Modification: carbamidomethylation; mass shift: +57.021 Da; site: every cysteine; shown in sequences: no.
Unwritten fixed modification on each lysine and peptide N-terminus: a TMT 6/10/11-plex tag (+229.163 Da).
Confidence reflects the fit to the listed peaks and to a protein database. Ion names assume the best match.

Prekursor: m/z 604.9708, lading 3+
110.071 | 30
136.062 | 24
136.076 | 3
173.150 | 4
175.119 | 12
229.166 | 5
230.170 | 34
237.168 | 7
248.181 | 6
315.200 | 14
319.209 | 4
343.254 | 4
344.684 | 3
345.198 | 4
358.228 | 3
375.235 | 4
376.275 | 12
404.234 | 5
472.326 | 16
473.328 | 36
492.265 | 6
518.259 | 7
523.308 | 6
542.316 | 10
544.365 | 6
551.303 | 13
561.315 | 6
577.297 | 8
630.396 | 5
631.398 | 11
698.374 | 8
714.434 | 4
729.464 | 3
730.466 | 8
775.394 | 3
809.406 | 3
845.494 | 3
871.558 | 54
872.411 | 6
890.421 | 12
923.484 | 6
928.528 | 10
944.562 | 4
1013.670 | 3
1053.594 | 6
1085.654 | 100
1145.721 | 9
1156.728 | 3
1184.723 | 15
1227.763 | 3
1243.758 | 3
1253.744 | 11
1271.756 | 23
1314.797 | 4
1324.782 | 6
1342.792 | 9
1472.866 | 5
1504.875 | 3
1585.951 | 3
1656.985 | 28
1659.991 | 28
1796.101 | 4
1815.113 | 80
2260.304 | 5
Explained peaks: [(175.12, "y(1)"), (375.24, "y(3)"), (561.32, "y(4)"), (698.37, "y(5)"), (923.48, "y(7)"), (404.23, "b(2)"), (551.30, "b(3)"), (344.68, "b(4)(2+)"), (775.39, "b(5)"), (890.42, "b(6)"), (809.41, "y(6)-NH3"), (872.41, "b(6)-H2O"), (523.31, "a(3)"), (110.07, "H immonium"), (230.17, "intact tag")]
Assignment: SSFHSDPQHWLSR
Assignment confidence: fairly high
Could also be: none
Modifications: only the fixed ones
Elemental formula: C78[13C]4H118N23[15N]O23
Calculated monoisotopic mass: 1811.8906 Da
Error: -0.0 ppm
Cleavages seen: 9 of 12
Protein's organism: Homo sapiens
Precursor neutral mass: 1811.891 Da
Order not fixed by the main ion series: S1-S2, P7-Q8, L11-S12

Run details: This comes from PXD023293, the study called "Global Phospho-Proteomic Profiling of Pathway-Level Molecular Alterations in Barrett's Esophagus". The sample was obtained from Homo sapiens. Conditions of this sample: material: esophageal biopsy; multiplexed: Barrett's esophagus, paired adjacent normal and non-Barrett's control biopsies. Enzymatic digestion was performed using trypsin. Run on Q Exactive HF-X. Multiply charged fragments may be listed at their singly charged m/z, since the data were charge-deconvoluted.